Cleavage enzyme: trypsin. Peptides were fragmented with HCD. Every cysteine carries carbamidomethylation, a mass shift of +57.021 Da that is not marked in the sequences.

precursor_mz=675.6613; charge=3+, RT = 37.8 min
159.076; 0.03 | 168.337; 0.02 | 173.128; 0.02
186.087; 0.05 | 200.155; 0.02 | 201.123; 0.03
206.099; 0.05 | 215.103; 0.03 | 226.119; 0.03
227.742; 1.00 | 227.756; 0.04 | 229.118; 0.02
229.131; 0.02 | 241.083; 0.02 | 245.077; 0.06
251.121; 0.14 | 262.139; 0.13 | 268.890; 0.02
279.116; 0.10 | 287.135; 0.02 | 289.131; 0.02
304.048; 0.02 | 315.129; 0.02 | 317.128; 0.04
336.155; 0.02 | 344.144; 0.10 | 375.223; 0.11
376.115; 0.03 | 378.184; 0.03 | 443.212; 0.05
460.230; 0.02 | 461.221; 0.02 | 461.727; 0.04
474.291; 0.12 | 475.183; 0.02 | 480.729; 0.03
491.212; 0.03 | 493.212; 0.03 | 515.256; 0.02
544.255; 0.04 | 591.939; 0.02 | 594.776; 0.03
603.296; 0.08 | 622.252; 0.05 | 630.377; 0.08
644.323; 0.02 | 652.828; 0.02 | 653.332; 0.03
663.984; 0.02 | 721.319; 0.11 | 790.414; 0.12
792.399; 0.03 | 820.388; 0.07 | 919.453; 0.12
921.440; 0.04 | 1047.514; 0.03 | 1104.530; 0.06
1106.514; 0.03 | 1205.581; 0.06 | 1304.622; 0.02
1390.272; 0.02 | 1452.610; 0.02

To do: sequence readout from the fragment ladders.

Precursor neutral mass is 2023.962 Da (m/z 675.6613, charge state 3+).

Reading the y ions from the C-terminus, with water plus a proton (19.018) as the start:
y2 262.139: +243.121 = tentatively D + K, or R + S, order unknown
y3 375.223: +113.084 = L/I
y4 474.291: +99.068 = V
y? 630.377: +156.086 = tentatively R, or G + V, order unknown
y? 790.414: +160.037 = C(+57.02)
y? 919.453: +129.039 = E
y? 1047.514: +128.061 = Q
y? 1104.530: +57.016 = G
y? 1205.581: +101.051 = T
From the last y ion to the whole peptide (MH+): 819.39 = unidentified residues

For the b series, read from the N-terminus and start from a proton (1.007):
b2 279.116: +278.109 = tentatively D + Y, or F + M, order unknown
b3 378.184: +99.068 = V
b4 493.212: +115.028 = D
b5 622.252: +129.040 = E
b6 721.319: +99.067 = V
b7 820.388: +99.069 = V
b8 921.440: +101.052 = T
b10 1106.514: +185.074 = tentatively A + N, or G + Q, order unknown
b? 1452.610: +346.096 = tentatively C(+57.02) + W, order unknown

Given the precursor mass, the b ion at 1452.610 and the y ion at 630.377 break bonds that are 57.01 apart: G
Given the precursor mass, the b ion at 1452.610 and the y ion at 474.291 break bonds that are 99.08 apart: V

Sequence with mass gaps: <gap 278.109>VDEVVTGQECGVVL<gap 243.121>. Mass does not tell L from I, so L stands for either.

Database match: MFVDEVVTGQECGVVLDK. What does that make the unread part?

MF weighs 278.109, for the gap of 278.109.
DK weighs 243.122, for the gap of 243.121.
Whole peptide: calculated 2023.959 Da, measured 2023.962.

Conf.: 99%
Identified fragments: 159.076 -> int. TG | 173.128 -> int. VT-CO | 186.087 -> int. GQ | 201.123 -> int. VT | 215.103 -> int. VD | 229.118 -> int. EV | 245.077 -> int. DE | 251.121 -> a2 | 262.139 -> y2 | 279.116 -> b2 | 287.135 -> int. TGQ | 315.129 -> int. GQE | 317.128 -> int. CGV | 344.144 -> int. VDE | 375.223 -> y3 | 378.184 -> b3 | 443.212 -> int. VDEV | 460.230 -> y8 2+ | 474.291 -> y4 | 491.212 -> int. FVDE | 493.212 -> b4 | 515.256 -> y9-H2O 2+ | 544.255 -> y10-NH3 2+ | 594.776 -> y11-NH3 2+ | 603.296 -> y11 2+ | 622.252 -> b5 | 630.377 -> y6 | 652.828 -> y12 2+ | 721.319 -> b6 | 790.414 -> y7 | 792.399 -> a7 | 820.388 -> b7 | 919.453 -> y8 | 921.440 -> b8 | 1047.514 -> y9 | 1104.530 -> y10 | 1106.514 -> b10 | 1205.581 -> y11 | 1452.610 -> b13